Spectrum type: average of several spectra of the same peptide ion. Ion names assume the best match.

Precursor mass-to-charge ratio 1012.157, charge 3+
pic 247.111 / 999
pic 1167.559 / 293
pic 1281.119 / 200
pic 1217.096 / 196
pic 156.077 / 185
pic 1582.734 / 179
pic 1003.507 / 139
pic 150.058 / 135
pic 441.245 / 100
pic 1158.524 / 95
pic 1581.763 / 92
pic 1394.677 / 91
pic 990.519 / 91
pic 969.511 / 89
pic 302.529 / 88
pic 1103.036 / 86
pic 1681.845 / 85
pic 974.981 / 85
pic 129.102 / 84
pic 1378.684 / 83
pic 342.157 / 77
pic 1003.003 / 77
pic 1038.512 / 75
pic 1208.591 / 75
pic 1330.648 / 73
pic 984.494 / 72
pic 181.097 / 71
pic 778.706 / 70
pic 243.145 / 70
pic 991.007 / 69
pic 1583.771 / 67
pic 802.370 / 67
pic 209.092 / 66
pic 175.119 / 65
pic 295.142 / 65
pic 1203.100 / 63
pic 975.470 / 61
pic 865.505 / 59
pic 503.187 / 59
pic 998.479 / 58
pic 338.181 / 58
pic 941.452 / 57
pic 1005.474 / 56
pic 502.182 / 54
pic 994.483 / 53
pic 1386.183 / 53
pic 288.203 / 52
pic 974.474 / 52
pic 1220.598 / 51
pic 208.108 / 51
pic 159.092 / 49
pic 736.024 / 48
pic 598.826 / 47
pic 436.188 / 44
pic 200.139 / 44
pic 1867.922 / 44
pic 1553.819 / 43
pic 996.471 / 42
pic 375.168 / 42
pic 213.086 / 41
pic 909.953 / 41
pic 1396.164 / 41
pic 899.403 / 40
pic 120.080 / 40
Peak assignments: 150.058 [y1], 247.111 [y2], 375.168 [y3], 969.511 [b8], 598.826 [b10²⁺], 1553.819 [b13], 1681.845 [b14], 909.953 [b15²⁺], 974.474 [b16²⁺], 1038.512 [b17²⁺], 1103.036 [b18²⁺], 1167.559 [b19²⁺], 1217.096 [b20²⁺], 1281.119 [b21²⁺], 1330.648 [b22²⁺], 1394.677 [b23²⁺], 941.452 [y8-H2O], 1378.684 [y23-H2O²⁺], 1158.524 [b19-H2O²⁺], 1208.591 [b20-NH3²⁺], 1386.183 [b23-NH3²⁺], 974.981 [b16²⁺ M+1], 975.470 [b16²⁺ M+2]
Peptide: YPIVRPQDVQVEEQHEQEEVQVQPM, probability 0.99
Mods: none | Molecular formula: C131H204N36O45S | Calculated monoisotopic mass: 3033.4502 Da | Residues whose order the peaks leave open: Y1-D8, V9-Q10, V11-E13

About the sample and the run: The material is from Escherichia coli. Acquired with HCD fragmentation.